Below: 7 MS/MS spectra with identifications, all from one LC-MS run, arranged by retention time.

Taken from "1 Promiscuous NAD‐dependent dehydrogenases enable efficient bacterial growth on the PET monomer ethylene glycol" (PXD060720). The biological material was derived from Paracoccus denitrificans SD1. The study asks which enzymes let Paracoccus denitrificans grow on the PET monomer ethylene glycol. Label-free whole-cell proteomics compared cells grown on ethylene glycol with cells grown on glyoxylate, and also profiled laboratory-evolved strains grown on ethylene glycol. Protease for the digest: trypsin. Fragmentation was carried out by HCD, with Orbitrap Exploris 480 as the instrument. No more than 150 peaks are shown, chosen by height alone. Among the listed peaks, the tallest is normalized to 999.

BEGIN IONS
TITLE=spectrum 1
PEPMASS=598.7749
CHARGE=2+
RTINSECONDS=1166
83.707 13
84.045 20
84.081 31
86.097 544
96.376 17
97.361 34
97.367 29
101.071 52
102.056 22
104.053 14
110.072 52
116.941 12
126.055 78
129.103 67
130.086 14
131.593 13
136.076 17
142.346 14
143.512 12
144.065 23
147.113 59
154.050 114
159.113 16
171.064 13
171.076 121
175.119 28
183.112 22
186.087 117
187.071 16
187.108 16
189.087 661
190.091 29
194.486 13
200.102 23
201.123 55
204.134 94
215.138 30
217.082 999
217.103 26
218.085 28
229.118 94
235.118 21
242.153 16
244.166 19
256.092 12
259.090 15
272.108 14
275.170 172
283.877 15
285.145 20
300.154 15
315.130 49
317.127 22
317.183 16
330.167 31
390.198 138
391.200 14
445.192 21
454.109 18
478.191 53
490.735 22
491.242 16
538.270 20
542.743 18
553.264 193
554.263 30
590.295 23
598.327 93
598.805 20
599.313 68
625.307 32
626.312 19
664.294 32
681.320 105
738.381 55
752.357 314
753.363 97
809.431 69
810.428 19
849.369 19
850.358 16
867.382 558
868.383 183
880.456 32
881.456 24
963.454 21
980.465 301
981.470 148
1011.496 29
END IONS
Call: SEIDAQYDAGK, probability 0.99
Mods: none
Molecular formula: C50H77N13O21
Precursor error: -0.4 ppm
Fragment assignments: y1 (147.113); y2 (204.134); y3 (275.170); y4 (390.198); y5 (553.264); y6 (681.320); y7 (752.357); y8 (867.382); y9 (980.465); y9 2+ (490.735); b2 (217.082); b3 (330.167); b4 (445.192); y1-H2O (129.103); y1-NH3 (130.086); y2-NH3 (187.108); y6-NH3 (664.294); y8-H2O (849.369); y8-NH3 (850.358); a2 (189.087); internal-DA (187.071); internal-AQ (200.102); internal-ID-CO (201.123); internal-ID (229.118); internal-IDA (300.154); internal-DAQ (315.130); internal-DAQY (478.191); Imm-E-H2O (84.045); Imm-K-NH3 (84.081); Imm-L/I (86.097); Imm-Q (101.071); Imm-E (102.056); Imm-Y (136.076); a2 iso1 (190.091); b2 iso1 (218.085); y4 iso1 (391.200); y5 iso1 (554.263); y7 iso1 (753.363); y8 iso1 (868.383); y9 iso1 (981.470)
Probably co-isolated: ANMAALSHPER (2+), giving y1 (175.119); b2 (186.087); b3 (317.127); y4 (538.270); y5 (625.307); y7 (809.431); y8 (880.456); y9 (1011.496)

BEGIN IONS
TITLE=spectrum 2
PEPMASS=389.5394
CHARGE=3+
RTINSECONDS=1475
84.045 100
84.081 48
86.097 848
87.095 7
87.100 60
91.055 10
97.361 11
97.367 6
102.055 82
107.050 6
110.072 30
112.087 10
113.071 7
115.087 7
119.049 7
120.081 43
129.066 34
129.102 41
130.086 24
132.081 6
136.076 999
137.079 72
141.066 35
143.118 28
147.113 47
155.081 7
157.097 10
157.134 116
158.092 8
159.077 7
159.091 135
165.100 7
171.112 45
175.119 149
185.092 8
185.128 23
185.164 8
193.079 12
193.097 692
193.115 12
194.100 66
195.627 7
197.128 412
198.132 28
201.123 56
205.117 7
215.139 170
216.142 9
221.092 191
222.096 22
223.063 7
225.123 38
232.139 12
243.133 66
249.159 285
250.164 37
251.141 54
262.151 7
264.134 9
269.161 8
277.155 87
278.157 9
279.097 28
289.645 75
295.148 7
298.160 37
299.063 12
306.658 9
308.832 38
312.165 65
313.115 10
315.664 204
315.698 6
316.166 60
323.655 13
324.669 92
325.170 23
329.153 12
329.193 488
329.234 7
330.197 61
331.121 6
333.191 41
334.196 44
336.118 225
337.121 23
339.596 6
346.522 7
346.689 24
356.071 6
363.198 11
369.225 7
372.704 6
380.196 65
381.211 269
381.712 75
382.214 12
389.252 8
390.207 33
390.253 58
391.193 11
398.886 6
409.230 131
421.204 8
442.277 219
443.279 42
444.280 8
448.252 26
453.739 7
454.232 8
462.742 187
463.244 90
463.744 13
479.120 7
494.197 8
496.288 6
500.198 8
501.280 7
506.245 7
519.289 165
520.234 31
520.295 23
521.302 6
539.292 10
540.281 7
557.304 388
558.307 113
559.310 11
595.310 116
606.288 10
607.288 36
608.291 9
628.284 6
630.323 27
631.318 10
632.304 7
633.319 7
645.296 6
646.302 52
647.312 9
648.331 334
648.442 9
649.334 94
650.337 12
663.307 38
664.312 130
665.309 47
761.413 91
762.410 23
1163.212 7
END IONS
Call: ELYLEESRK, probability 0.99
Mods: none
Molecular formula: C51H83N13O18
Precursor error: -1.3 ppm
Fragment assignments: y1 (147.113); y3 2+ (195.627); y5 2+ (324.669); y6 (761.413); y6 2+ (381.211); y7 2+ (462.742); y7 3+ (308.832); b2 (243.133); b5 (648.331); y1-H2O (129.102); y1-NH3 (130.086); y4-H2O (501.280); y4-H2O 2+ (251.141); y5-H2O 2+ (315.664); y7-H2O 2+ (453.739); y7-NH3 2+ (454.232); b2-H2O (225.123); a1 (102.055); a2 (215.139); internal-LY-CO (249.159); internal-LY (277.155); Imm-E-H2O (84.045); Imm-K-NH3 (84.081); Imm-L/I (86.097); Imm-R-NH3 (112.087); Imm-Y (136.076); Imm-L/I iso1 (87.100); Imm-Y iso1 (137.079); a2 iso1 (216.142); internal-LY-CO iso1 (250.164); internal-LY iso1 (278.157); y5-H2O 2+ iso1 (316.166); y5 2+ iso1 (325.170); y6 2+ iso1 (381.712); y6 2+ iso2 (382.214); y7 2+ iso1 (463.244); y7 2+ iso2 (463.744); b5 iso1 (649.334); b5 iso2 (650.337); y6 iso1 (762.410)

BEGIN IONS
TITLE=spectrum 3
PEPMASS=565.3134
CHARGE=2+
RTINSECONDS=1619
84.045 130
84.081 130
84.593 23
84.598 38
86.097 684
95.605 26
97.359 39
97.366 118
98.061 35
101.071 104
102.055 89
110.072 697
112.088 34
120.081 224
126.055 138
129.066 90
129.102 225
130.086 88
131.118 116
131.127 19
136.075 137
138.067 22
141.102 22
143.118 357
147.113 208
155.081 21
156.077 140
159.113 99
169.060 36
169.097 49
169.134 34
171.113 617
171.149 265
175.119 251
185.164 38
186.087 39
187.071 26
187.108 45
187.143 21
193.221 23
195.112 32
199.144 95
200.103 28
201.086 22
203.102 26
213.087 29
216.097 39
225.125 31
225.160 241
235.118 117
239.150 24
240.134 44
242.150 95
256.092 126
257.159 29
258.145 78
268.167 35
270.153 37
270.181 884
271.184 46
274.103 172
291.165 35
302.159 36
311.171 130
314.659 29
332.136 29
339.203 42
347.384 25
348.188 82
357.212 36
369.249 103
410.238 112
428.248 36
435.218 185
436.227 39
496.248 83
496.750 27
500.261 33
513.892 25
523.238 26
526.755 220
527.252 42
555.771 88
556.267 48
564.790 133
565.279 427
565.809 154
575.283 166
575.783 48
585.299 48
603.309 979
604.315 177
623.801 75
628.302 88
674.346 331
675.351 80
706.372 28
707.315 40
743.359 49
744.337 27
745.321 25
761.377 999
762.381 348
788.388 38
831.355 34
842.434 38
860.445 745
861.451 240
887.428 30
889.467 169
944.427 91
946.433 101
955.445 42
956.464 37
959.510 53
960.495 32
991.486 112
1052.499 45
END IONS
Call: GLVVSAPASGSGK, probability 0.99
Mods: none
Molecular formula: C48H84N14O17
Precursor error: -1.5 ppm
Fragment assignments: y1 (147.113); y3 (291.165); y4 (348.188); y5 (435.218); y7 (603.309); y7 2+ (302.159); y8 (674.346); y9 (761.377); y10 (860.445); y11 (959.510); b2 (171.113); b3 (270.181); b4 (369.249); y1-H2O (129.102); y1-NH3 (130.086); y2-NH3 (187.108); y7-H2O (585.299); y10-H2O (842.434); a2 (143.118); internal-AP-CO (141.102); internal-AP (169.097); internal-VV-CO (171.149); internal-VV (199.144); internal-ASG (216.097); internal-APA (240.134); internal-VSA (258.145); internal-VVSA (357.212); Imm-K-NH3 (84.081); Imm-L/I (86.097); b3 iso1 (271.184); y7 iso1 (604.315); y8 iso1 (675.351); y9 iso1 (762.381); y10 iso1 (861.451)

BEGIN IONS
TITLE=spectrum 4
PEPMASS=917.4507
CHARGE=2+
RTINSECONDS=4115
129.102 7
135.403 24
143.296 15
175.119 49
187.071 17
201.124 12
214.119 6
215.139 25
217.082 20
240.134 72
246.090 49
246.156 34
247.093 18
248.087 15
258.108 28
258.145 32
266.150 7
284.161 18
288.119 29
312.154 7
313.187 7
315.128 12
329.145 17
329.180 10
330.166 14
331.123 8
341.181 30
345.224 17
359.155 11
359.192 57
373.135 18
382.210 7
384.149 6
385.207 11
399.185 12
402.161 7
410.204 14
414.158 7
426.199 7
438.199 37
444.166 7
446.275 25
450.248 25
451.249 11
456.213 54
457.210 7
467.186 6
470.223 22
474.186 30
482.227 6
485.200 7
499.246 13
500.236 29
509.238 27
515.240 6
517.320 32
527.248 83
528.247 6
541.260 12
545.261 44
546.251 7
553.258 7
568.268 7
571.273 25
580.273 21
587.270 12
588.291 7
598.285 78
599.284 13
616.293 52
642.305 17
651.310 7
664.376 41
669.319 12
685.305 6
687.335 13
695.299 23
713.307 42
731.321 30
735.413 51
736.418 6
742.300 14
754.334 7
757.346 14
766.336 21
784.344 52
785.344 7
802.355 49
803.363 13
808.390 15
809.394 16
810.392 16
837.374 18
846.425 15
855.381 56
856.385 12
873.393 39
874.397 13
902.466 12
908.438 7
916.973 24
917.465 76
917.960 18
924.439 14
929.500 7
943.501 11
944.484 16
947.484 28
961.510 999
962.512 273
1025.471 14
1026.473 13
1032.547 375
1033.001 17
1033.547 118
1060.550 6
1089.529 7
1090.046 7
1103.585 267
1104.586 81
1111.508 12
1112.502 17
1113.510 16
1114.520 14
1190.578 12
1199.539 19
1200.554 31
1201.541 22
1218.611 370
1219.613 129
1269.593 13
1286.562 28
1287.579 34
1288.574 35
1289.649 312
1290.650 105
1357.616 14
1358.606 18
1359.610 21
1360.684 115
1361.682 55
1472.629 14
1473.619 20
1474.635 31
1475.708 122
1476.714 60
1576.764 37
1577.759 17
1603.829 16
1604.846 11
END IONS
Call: GSLTDAADAAPEAFATVAR, probability 0.99
Mods: none
Molecular formula: C78H124N22O29
Precursor error: -2.0 ppm
Fragment assignments: y1 (175.119); y2 (246.156); y3 (345.224); y4 (446.275); y6 (664.376); y7 (735.413); y9 (961.510); y10 (1032.547); y11 (1103.585); y12 (1218.611); y13 (1289.649); y14 (1360.684); y15 (1475.708); y16 (1576.764); b3 (258.145); b4 (359.192); b6 (545.261); b7 (616.293); b8 (731.321); b9 (802.355); b10 (873.393); y9-H2O (943.501); y9-NH3 (944.484); b3-H2O (240.134); b4-H2O (341.181); b5-H2O (456.213); b6-H2O (527.248); b7-H2O (598.285); b8-H2O (713.307); b9-H2O (784.344); b10-H2O (855.381); prec-H2O 2+ (908.438); internal-DA (187.071); internal-SL (201.124); internal-LT (215.139); internal-TD (217.082); internal-DAA (258.108); internal-TDA (288.119); internal-LTD-H2O (312.154); internal-AADA (329.145); internal-LTD (330.166); internal-TDAA (359.155); internal-DAAD (373.135); b6-H2O iso1 (528.247); b7-H2O iso1 (599.284); y7 iso1 (736.418); b9-H2O iso1 (785.344); b9 iso1 (803.363); b10-H2O iso1 (856.385); b10 iso1 (874.397); y9 iso1 (962.512); y10 iso1 (1033.547); y11 iso1 (1104.586); y12 iso1 (1219.613); y13 iso1 (1290.650); y14 iso1 (1361.682); y15 iso1 (1476.714); y16 iso1 (1577.759)

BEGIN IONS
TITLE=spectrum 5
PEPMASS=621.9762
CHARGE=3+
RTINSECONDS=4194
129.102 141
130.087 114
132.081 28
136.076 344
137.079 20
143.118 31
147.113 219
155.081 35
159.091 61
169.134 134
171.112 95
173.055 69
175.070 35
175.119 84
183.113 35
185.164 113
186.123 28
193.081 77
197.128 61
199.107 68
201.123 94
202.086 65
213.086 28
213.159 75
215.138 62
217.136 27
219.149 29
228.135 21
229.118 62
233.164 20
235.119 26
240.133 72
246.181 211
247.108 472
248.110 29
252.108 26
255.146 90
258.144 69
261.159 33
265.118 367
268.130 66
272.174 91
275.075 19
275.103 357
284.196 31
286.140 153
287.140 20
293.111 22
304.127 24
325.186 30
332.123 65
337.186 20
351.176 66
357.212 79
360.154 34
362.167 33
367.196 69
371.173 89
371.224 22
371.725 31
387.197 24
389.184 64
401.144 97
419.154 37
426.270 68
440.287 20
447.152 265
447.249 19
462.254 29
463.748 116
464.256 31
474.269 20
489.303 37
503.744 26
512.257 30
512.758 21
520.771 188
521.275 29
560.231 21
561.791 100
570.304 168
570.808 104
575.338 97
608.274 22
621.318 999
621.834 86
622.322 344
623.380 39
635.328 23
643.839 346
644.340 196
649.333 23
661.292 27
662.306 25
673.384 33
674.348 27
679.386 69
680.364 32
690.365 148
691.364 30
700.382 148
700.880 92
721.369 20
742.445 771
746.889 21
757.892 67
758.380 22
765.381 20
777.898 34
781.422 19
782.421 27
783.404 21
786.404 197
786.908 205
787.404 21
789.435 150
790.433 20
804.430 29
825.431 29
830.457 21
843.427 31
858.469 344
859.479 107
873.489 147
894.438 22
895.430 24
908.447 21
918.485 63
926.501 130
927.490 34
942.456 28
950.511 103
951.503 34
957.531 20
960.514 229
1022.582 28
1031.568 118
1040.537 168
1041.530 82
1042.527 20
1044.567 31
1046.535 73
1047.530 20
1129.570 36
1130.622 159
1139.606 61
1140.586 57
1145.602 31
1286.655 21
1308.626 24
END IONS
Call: EYGDLFVNHVDLSEVK, probability 0.99
Mods: none
Molecular formula: C84H126N20O28
Precursor error: +0.9 ppm
Fragment assignments: y1 (147.113); y2 (246.181); y4 (462.254); y5 (575.338); y6 (690.365); y7 (789.435); y8 (926.501); y8 2+ (463.748); y9 (1040.537); y9 2+ (520.771); y10 (1139.606); y10 2+ (570.304); y11 2+ (643.839); y12 2+ (700.382); y13 2+ (757.892); y14 2+ (786.404); b2 (293.111); y1-H2O (129.102); y1-NH3 (130.087); y3-H2O (357.212); y9-NH3 2+ (512.257); y10-NH3 2+ (561.791); y11-NH3 2+ (635.328); y14-NH3 2+ (777.898); b2-H2O (275.103); b3-H2O (332.123); b4-H2O (447.152); b5-H2O (560.231); a2 (265.118); internal-GD (173.055); internal-LS-H2O (183.113); internal-LS (201.123); internal-DL (229.118); internal-LF-CO (233.164); internal-NH (252.108); internal-LF (261.159); internal-GDL (286.140); internal-VNH (351.176); internal-LFVN (474.269); Imm-Y (136.076); Imm-Y iso1 (137.079); internal-GDL iso1 (287.140); y9-NH3 2+ iso1 (512.758); y9 2+ iso1 (521.275); y10 2+ iso1 (570.808); y11 2+ iso1 (644.340); y6 iso1 (691.364); y12 2+ iso1 (700.880); y14 2+ iso1 (786.908); y14 2+ iso2 (787.404); y7 iso1 (790.433)
Probably co-isolated: IGLSMPGVTLAGK (2+), giving b2 (171.112); b3 (284.196); y5 (489.303); y8 (742.445); y9 (873.489); y10 (960.514); y12 (1130.622)

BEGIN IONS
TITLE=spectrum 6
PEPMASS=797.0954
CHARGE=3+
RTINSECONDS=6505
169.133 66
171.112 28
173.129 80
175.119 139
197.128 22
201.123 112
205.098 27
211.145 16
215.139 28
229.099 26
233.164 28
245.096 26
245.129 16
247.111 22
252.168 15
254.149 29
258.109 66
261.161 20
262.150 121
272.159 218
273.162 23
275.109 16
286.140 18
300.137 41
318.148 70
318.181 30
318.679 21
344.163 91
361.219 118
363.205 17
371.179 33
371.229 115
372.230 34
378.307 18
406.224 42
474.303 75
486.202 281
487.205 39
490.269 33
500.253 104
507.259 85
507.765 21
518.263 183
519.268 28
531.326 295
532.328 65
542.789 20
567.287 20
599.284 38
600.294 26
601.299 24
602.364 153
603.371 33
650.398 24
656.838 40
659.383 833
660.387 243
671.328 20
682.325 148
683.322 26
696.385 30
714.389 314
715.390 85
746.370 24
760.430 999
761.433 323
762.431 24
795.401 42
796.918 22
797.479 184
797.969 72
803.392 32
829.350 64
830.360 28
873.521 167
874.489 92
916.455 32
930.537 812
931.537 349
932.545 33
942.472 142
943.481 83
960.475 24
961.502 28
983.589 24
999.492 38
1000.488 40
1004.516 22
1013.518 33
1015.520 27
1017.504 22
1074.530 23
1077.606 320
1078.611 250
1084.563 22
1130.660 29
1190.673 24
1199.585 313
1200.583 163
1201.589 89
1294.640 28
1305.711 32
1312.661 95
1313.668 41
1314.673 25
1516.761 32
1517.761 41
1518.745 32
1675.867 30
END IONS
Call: SLAVM[+15.9949]PVPMAADLFGITGAGIVSR, probability 0.99
Mods: oxidation on M5
Molecular formula: C106H177N27O31S2
Precursor error: +4.1 ppm
Fragment assignments: y1 (175.119); y2 (262.150); y3 (361.219); y4 (474.303); y5 (531.326); y6 (602.364); y7 (659.383); y8 (760.430); y9 (873.521); y10 (930.537); y11 (1077.606); y12 (1190.673); y13 (1305.711); y17 (1675.867); b2 (201.123); b3 (272.159); b4 (371.229); b5 (518.263); b7 (714.389); b9 (942.472); b10 (1013.518); b11 (1084.563); b12 (1199.585); b13 (1312.661); b15 (1516.761); y2-NH3 (245.129); b3-H2O (254.149); b5-H2O (500.253); b7-H2O (696.385); b13-H2O (1294.640); a2 (173.129); a5 (490.269); internal-PV-CO (169.133); internal-AV (171.112); internal-PV (197.128); internal-FG (205.098); internal-IT (215.139); internal-PM (229.099); internal-LF-CO (233.164); internal-M[+15.9949]P (245.096); internal-VM[+15.9949] (247.111); internal-AAD (258.109); internal-LF (261.161); internal-PMA (300.137); internal-AVM[+15.9949] (318.148); internal-LFG (318.181); internal-VM[+15.9949]P (344.163); internal-PMAAD (486.202); internal-PMAADL (599.284); b3 iso1 (273.162); b4 iso1 (372.230); internal-PMAAD iso1 (487.205); b5 iso1 (519.268); y5 iso1 (532.328); y6 iso1 (603.371); y7 iso1 (660.387); b7 iso1 (715.390); y8 iso1 (761.433); y8 iso2 (762.431); y10 iso1 (931.537); y10 iso2 (932.545); b9 iso1 (943.481); y11 iso1 (1078.611); b12 iso1 (1200.583); b12 iso2 (1201.589); b13 iso1 (1313.668); b13 iso2 (1314.673); b15 iso1 (1517.761)

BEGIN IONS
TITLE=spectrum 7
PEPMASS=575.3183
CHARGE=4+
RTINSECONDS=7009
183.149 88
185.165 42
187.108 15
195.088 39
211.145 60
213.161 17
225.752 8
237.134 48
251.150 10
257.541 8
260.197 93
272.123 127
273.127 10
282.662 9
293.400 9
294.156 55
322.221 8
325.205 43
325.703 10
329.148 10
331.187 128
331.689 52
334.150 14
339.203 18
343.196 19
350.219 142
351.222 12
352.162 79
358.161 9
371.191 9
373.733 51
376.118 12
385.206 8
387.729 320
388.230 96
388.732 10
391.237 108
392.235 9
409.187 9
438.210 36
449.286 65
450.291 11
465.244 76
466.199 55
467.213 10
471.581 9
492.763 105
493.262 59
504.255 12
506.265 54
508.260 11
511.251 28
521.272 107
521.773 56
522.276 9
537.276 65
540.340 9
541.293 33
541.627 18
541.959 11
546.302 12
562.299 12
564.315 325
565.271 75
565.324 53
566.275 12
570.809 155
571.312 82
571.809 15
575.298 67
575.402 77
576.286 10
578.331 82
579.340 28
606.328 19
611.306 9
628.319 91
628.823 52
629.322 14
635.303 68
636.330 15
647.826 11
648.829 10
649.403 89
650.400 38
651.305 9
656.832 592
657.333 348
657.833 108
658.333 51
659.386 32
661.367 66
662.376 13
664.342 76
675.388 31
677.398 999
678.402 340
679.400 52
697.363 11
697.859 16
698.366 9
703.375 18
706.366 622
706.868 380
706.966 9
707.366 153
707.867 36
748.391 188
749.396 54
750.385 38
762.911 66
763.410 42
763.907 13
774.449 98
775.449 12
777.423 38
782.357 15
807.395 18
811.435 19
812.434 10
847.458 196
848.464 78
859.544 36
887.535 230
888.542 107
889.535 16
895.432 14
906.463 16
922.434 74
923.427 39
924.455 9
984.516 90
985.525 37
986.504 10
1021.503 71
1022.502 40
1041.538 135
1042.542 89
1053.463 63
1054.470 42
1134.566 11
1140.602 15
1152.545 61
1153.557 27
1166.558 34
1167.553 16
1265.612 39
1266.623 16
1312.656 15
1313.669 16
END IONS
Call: VIHVDLPIVGDVGHVLEDMLK, probability 0.99
Mods: none
Molecular formula: C104H172N26O30S
Precursor error: -0.5 ppm
Fragment assignments: y2 (260.197); y3 (391.237); y4 (506.265); y5 (635.303); y6 (748.391); y7 (847.458); y8 (984.516); y8 2+ (492.763); y9 (1041.538); y9 2+ (521.272); y10 (1140.602); y10 2+ (570.809); y11 2+ (628.319); y12 (1312.656); y12 2+ (656.832); y13 2+ (706.366); y14 2+ (762.911); y15 2+ (811.435); y15 3+ (541.293); b2 (213.161); b3 (350.219); b4 (449.286); b5 (564.315); b5 2+ (282.662); b6 (677.398); b6 2+ (339.203); b7 (774.449); b7 2+ (387.729); b8 (887.535); y10-NH3 2+ (562.299); y12-H2O 2+ (647.826); y13-H2O 2+ (697.363); y13-NH3 2+ (697.859); b5-H2O (546.302); b6-H2O (659.386); a2 (185.165); a3 (322.221); a6 (649.403); a8 (859.544); internal-LP-CO (183.149); internal-GH (195.088); internal-LP (211.145); internal-HV (237.134); internal-IH (251.150); internal-VGD (272.123); internal-VGH (294.156); internal-GDVG (329.148); internal-HVD (352.162); internal-LED (358.161); internal-VGDV (371.191); internal-EDM (376.118); internal-IVGD (385.206); internal-IHVD (465.244); internal-VGD iso1 (273.127); b3 iso1 (351.222); b7 2+ iso1 (388.230); b7 2+ iso2 (388.732); b4 iso1 (450.291); y8 2+ iso1 (493.262); y9 2+ iso1 (521.773); y9 2+ iso2 (522.276); y15 3+ iso1 (541.627); y15 3+ iso2 (541.959); y10 2+ iso1 (571.312); y10 2+ iso2 (571.809); y11 2+ iso1 (628.823); y11 2+ iso2 (629.322); y12 2+ iso1 (657.333); y12 2+ iso2 (657.833); y12 2+ iso3 (658.333); b6 iso1 (678.402); b6 iso2 (679.400); y13-NH3 2+ iso1 (698.366); y13 2+ iso1 (706.868); y13 2+ iso2 (707.366); y13 2+ iso3 (707.867); y6 iso1 (749.396); y14 2+ iso1 (763.410); y14 2+ iso2 (763.907); b7 iso1 (775.449); y7 iso1 (848.464); b8 iso1 (888.542); y8 iso1 (985.525); y9 iso1 (1042.542); y12 iso1 (1313.669)